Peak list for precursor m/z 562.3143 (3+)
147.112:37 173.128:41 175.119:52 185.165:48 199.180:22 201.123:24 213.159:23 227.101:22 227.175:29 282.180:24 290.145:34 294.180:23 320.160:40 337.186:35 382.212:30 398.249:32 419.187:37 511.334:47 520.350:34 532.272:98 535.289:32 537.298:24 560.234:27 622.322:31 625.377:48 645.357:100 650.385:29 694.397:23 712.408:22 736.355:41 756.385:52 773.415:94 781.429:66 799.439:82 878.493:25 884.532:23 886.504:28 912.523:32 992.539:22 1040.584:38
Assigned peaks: y1+ +R (175.119) | y2+ +D (290.145) | y3+ +E (419.187) | y4+ +L (532.272) | y5+ +L (645.357) | y6+ +Q (773.415) | y7+ +L (886.504) | b4+ (398.249) | b5+ +L (511.334) | b6+ +N (625.377) | b7+ +S (712.408) | b8+ +S (799.439) | b9+ +L (912.523) | b10+ +Q (1040.584) | y6-NH3+ (756.385) | b7-H2O+ (694.397) | b8-H2O+ (781.429) | a9+ (884.532) | SL-CO internal (173.128) | LL-CO internal (199.180) | SL internal (201.123) | LL internal (227.175)
Sequence: RLGALNSSLQLLEDR
Confidence: 0.99
Not ruled out: none close
Mods: none
Theoretical neutral mass: 1683.9268 Da
Matched intensity: 65%
Source protein: EMILIN-1 (EMILIN1, Q9Y6C2)
Observed mass: 1683.921 Da
Residues the ladder does not order: R1-A4

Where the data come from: Source species: Homo sapiens. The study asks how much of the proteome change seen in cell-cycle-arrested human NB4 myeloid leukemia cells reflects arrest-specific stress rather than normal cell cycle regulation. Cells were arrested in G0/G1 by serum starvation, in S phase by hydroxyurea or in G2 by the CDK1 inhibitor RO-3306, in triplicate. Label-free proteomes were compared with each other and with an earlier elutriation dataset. Conditions of this sample: strain: NB4; material: cells; medium: RPMI-1640; method: label-free nanoLC-MS/MS, Q Exactive, Top10 HCD. Protein digestion was performed with trypsin. Ions fragmented via HCD.